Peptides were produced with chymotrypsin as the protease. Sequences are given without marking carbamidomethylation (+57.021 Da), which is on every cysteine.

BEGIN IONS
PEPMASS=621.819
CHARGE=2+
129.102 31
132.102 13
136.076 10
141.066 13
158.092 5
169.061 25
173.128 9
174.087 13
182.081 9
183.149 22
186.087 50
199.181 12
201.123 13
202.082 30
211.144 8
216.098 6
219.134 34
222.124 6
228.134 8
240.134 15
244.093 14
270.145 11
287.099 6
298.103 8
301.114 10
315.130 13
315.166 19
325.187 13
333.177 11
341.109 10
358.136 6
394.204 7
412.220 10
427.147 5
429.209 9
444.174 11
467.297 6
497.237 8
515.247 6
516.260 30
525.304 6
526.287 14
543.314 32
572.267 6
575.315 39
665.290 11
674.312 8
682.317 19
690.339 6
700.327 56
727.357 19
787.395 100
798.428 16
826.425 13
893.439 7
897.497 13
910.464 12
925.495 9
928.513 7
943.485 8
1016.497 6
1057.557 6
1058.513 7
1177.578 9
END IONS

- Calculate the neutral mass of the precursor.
  In daltons, 1241.623, from (m/z − 1.00728) × 2.

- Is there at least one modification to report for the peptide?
  No, none.

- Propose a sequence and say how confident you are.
  ANEEKQPINSL - 0.99

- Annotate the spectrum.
  132.102	y1
219.134	y2
333.177	y3
543.314	y5
928.513	y8
1057.557	y9
186.087	b2
315.130	b3
444.174	b4
572.267	b5
700.327	b6
910.464	b8
201.123	y2-H2O
315.166	y3-H2O
525.304	y5-H2O
526.287	y5-NH3
169.061	b2-NH3
298.103	b3-NH3
427.147	b4-NH3
682.317	b6-H2O
893.439	b8-NH3
158.092	a2
325.187	PIN internal
412.220	PINS internal
467.297	KQPI internal
515.247	EEKQ internal

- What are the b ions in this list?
  b2, b3, b4, b5, b6 and b8.

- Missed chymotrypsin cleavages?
  Missed sites: 0.

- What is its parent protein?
  Pre-mRNA-processing factor 19 (prp-19, Q10051), residues 419 to 429.

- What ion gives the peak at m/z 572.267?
  Peak at m/z 572.267, assigned b5: the first 5 residues (ANEEK), charge 1+.